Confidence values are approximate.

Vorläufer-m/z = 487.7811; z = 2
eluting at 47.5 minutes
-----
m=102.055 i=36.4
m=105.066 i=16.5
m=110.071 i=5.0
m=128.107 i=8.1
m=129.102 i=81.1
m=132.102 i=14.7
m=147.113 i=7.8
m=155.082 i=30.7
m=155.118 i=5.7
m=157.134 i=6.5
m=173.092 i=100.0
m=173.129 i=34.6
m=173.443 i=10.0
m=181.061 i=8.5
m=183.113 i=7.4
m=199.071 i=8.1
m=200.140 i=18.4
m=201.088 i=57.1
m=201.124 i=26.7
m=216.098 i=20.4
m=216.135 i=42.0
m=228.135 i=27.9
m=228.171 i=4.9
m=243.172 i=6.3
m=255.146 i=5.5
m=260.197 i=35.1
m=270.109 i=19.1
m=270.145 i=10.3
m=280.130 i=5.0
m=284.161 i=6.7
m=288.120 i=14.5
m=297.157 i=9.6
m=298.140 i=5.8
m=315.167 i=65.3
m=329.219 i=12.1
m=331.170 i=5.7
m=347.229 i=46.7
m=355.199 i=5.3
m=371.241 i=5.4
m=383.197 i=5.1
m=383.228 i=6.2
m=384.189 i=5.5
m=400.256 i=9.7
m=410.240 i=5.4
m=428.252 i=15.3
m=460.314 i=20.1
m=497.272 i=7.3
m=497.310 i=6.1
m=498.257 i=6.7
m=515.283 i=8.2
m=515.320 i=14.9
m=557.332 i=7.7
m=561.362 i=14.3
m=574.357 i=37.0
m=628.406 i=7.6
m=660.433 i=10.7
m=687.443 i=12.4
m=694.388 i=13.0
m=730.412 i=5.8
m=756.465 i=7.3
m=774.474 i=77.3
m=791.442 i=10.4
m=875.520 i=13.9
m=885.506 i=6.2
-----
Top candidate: AESLNISKL
Confidence: 99%
Modifications: none
Formula: C42H75N11O15
Calculated mass: 973.5444 Da
Mass error: +3.3 ppm
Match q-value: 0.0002
Protein: Nck-associated protein 5-like (NCKAP5L, Q9HCH0)
Protein positions: 963-971
Observed mass: 973.548 Da
Residues the ladder does not order: A1-E2
Interpreted peaks: 102.055 immonium E | 132.102 y1 | 173.092 a2 | 173.129 int. SL-CO | 183.113 int. SL-H2O | 200.140 int. LN-CO | 201.088 b2 | 201.124 int. SL | 216.135 int. SK | 228.135 int. LN | 243.172 y2-NH3 | 260.197 y2 | 270.109 b3-H2O | 288.120 b3 | 297.157 int. SLN-H2O | 315.167 int. SLN | 329.219 y3-H2O | 347.229 y3 | 383.197 b4-H2O | 428.252 int. SLNI | 460.314 y4 | 557.332 y5-NH3 | 574.357 y5 | 687.443 y6 | 756.465 y7-H2O | 774.474 y7 | 885.506 y8-H2O

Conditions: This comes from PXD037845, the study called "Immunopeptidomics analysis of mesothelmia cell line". The sample analysed here came from Homo sapiens. These are peptides measured without any protease digest. Acquisition was done on Orbitrap Fusion.